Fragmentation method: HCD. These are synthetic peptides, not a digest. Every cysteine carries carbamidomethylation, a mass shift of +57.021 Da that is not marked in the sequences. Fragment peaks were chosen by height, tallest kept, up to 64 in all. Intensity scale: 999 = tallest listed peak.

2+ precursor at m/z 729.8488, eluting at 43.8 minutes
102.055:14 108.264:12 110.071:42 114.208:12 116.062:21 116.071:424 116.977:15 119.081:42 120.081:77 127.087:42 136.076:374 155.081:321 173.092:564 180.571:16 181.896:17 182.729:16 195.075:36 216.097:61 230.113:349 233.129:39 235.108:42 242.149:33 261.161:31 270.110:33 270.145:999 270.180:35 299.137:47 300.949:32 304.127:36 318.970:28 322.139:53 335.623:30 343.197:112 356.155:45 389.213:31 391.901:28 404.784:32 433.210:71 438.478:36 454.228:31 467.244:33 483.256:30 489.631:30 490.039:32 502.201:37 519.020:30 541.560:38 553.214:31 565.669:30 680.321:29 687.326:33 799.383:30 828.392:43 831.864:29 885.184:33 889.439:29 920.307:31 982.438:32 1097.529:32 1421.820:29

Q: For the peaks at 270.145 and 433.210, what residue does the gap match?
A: They sit 163.065 apart, and that matches tyrosine (Y) (residue mass 163.063).

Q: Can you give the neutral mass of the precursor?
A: 1457.683 Da, obtained as 2 × (m/z − 1.00728).

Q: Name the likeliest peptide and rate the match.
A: TQLFSQSAYYPGP 0.99

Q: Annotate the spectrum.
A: 116.071 (y1); 173.092 (y2); 270.145 (y3); 433.210 (y4); 230.113 (b2); 343.197 (b3); 155.081 (y2-H2O); 216.097 (int. SQ); 235.108 (int. FS); 242.149 (int. QL); 261.161 (int. LF); 304.127 (int. SAY-H2O); 322.139 (int. SAY); 120.081 (immonium F); 136.076 (immonium Y)

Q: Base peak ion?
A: What appears at m/z 270.145 is y3, namely the last 3 residues (PGP), charge 1+.

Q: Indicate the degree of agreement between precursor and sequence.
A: The theoretical m/z is 729.8486, which gives an error of +0.2 ppm.